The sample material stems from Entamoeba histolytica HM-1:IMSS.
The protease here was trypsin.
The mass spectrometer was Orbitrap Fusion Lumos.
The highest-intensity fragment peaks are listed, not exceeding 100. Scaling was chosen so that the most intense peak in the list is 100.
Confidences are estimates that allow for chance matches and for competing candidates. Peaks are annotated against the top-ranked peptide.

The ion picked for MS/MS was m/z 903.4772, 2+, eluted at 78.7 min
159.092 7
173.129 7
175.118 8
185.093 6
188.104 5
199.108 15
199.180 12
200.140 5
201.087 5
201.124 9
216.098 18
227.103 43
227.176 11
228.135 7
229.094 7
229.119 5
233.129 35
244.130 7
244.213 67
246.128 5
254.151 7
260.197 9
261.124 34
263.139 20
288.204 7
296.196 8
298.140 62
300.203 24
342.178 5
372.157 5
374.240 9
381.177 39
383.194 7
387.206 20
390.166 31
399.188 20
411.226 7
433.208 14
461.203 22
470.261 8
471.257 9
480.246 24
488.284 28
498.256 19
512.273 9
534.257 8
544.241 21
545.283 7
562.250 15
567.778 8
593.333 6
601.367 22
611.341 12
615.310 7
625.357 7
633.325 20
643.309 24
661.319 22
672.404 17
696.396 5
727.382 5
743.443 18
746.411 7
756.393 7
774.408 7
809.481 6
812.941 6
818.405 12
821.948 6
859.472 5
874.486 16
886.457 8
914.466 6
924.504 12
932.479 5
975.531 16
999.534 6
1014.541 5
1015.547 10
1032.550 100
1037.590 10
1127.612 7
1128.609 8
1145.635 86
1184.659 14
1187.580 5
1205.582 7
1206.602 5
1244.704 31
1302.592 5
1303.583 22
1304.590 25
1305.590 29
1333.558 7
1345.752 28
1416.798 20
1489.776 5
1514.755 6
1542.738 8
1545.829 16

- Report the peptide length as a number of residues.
  17 residues.

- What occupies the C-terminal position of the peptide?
  K (lysine).

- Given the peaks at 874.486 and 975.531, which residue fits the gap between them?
  The gap comes to 101.045. The residue that fits is threonine (T), residue mass 101.048.

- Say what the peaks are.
  260.197 → y2 +IK
374.240 → y3 +N
488.284 → y4 +N
601.367 → y5 +L
672.404 → y6 +A
743.443 → y7 +A
874.486 → y8 +M
975.531 → y9 +T
1032.550 → y10 +G
1145.635 → y11 +I
1244.704 → y12 +V
1345.752 → y13 +T
1416.798 → y14 +A
1545.829 → y15 +E
821.948 → y16(2+) +P
261.124 → b2 +YP
390.166 → b3 +E
461.203 → b4 +A
562.250 → b5 +T
661.319 → b6 +V
774.408 → b7 +I
932.479 → b9 +GT
1205.582 → b12 +MAA
471.257 → y4-NH3
1014.541 → y10-H2O
1128.609 → y11-NH3
812.941 → y16-H2O(2+)
372.157 → b3-H2O
544.241 → b5-H2O
643.309 → b6-H2O
756.393 → b7-H2O
914.466 → b9-H2O
1187.580 → b12-H2O
233.129 → a2
433.208 → a4
534.257 → a5
633.325 → a6
746.411 → a7
173.129 → int(TV-CO)
199.108 → int(PE-CO)
200.140 → int(LN-CO)
201.087 → int(EA)
201.124 → int(TV)
227.103 → int(PE)
228.135 → int(LN)
229.094 → int(NN)
298.140 → int(PEA)
342.178 → int(LNN)
387.206 → int(MAAL)
399.188 → int(PEAT)
498.256 → int(PEATV)
611.341 → int(PEATVI)

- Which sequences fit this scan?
  YPEATVIGTMAALNNIK
Confidence in the match: high
Competing matches: none found

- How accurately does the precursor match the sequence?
  Error in ppm: +0.3 (calculated m/z 903.4769).

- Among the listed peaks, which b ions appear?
  b2, b3, b4, b5, b6, b7, b9 and b12.

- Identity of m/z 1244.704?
  The peak at m/z 1244.704 comes from y12, that is, the last 12 residues (VIGTMAALNNIK), charge 1+.

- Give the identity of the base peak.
  m/z 1032.550 is identified as y10, representing the last 10 residues (GTMAALNNIK), charge 1+.